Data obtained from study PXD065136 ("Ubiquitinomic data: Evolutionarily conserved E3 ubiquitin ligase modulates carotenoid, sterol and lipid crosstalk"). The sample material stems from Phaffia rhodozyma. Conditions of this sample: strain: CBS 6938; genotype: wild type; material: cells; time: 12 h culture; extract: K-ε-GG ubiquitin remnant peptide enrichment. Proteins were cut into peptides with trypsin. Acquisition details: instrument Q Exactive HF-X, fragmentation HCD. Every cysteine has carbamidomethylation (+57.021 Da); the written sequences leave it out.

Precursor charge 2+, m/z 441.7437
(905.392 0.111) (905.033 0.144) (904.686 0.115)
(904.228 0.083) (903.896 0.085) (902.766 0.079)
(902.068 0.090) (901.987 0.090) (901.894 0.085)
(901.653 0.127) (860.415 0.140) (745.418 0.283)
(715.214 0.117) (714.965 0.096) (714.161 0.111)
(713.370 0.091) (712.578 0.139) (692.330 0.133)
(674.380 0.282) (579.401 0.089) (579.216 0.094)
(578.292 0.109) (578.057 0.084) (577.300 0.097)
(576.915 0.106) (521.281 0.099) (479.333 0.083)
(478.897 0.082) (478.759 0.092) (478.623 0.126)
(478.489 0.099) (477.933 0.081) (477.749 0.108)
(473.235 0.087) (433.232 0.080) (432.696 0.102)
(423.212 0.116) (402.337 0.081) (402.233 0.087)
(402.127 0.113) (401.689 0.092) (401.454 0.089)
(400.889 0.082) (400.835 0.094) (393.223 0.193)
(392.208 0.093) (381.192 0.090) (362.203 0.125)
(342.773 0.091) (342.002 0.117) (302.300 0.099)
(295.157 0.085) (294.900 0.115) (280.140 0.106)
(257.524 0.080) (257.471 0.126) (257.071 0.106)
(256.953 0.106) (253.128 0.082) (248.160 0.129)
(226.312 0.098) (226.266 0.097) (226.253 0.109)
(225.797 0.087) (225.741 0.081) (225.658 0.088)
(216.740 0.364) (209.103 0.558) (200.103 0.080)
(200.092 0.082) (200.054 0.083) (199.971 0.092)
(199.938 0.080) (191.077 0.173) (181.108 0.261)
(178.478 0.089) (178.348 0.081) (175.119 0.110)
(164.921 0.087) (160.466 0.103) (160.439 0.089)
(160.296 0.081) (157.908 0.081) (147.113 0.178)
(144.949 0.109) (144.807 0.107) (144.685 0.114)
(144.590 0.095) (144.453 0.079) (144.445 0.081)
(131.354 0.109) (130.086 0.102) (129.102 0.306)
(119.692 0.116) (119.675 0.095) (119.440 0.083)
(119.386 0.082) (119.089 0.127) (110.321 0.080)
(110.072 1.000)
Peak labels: 147.113: y1 +K, 248.160: y2 +T, 362.203: y3 +N, 674.380: y6 +AIQ, 745.418: y7 +A, 209.103: b2 +HA, 280.140: b3 +A, 393.223: b4 +I, 521.281: b5 +Q, 129.102: y1-18, 130.086: y1-17, 473.235: y4-17, 181.108: a2, 433.232: prec-17^2, 110.072: imm(H)
Putative peptide: HAAIQNTK (very high, 99%)
Precursor error: +1.1 ppm
Explained intensity: 30%
Species: Phaffia rhodozyma
Residues whose order the peaks leave open: none